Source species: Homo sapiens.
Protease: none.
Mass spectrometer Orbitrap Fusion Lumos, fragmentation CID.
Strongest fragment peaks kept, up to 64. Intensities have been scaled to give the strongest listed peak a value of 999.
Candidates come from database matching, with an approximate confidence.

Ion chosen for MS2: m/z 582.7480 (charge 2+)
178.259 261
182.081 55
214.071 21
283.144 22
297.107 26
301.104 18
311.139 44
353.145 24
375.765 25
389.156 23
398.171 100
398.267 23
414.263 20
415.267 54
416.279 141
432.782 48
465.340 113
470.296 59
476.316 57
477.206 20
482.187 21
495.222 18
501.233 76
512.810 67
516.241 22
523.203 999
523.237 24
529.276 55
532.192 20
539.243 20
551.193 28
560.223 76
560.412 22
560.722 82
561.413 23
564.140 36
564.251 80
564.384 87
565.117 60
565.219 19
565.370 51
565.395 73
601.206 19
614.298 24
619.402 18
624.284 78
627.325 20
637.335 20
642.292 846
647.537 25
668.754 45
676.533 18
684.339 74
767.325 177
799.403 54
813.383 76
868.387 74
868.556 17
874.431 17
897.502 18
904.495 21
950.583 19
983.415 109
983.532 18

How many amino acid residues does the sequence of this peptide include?
9 amino acid residues.

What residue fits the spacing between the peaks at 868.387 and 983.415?
The two peaks differ by 115.028; this matches aspartate (D), residue mass 115.027.

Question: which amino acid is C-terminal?
Residue: tyrosine (Y).

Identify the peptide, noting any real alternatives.
YFSPFPEDY
Confidence in the match: 99%
Also possible: n/a

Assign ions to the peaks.
| m/z | ion |
|---|---|
| 182.081 | y1 |
| 283.144 | a2 |
| 297.107 | y2 |
| 311.139 | b2 |
| 398.171 | b3 |
| 495.222 | b4 |
| 523.203 | y4 |
| 614.298 | a5 |
| 624.284 | b5-H2O |
| 642.292 | b5 |
| 767.325 | y6 |
| 868.387 | b7 |
| 983.415 | b8 |